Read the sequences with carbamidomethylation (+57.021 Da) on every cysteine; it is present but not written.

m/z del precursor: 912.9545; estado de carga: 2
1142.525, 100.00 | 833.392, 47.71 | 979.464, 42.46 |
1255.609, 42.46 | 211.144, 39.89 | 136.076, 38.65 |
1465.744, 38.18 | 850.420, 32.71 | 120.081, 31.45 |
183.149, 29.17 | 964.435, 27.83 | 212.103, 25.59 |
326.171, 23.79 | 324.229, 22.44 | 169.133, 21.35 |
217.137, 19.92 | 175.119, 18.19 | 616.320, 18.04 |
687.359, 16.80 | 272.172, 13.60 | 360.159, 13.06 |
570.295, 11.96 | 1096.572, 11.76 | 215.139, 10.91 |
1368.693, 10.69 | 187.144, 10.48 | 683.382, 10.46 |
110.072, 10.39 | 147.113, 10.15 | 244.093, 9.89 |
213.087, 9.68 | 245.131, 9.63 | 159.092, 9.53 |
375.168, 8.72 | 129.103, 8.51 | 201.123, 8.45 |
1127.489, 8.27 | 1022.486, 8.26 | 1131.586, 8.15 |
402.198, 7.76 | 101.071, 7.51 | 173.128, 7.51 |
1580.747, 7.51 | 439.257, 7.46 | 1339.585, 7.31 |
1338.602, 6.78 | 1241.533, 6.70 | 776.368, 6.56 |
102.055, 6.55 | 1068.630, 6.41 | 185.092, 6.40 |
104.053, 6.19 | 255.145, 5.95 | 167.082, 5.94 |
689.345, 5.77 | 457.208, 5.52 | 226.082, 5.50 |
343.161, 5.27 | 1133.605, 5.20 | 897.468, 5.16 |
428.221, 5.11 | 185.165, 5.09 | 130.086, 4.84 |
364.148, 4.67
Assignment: LMDPLLYEYAGTWPR
Reliability: high
Could also be: none found
Precursor mass error: +1.5 ppm
Matched intensity: 67%
Bond coverage: 11 of 14
Species: Danio rerio
Measured neutral mass: 1823.894 Da
Order not fixed by the main ion series: L1-M2, G11-W13
Fragment annotation:
  175.119 y1
  272.172 y2
  616.320 y5
  687.359 y6
  850.420 y7
  979.464 y8
  1142.525 y9
  1255.609 y10
  1368.693 y11
  1465.744 y12
  245.131 b2
  360.159 b3
  457.208 b4
  570.295 b5
  683.382 b6
  255.145 y2-NH3
  833.392 y7-NH3
  217.137 a2
  183.149 int(PL-CO)
  185.092 int(DP-CO)
  211.144 int(PL)
  213.087 int(DP)
  324.229 int(PLL)
  326.171 int(DPL)
  364.148 int(EYA)
  439.257 int(DPLL)
  102.055 immonium E
  104.053 immonium M
  136.076 immonium Y
  159.092 immonium W

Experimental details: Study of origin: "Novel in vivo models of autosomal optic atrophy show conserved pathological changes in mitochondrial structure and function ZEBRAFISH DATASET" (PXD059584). The biological material was derived from Danio rerio. Conditions of this sample: material: larval heads. Protease: trypsin. The measurements were made on Q Exactive. The software merged each recognised isotope cluster into one peak at charge 1.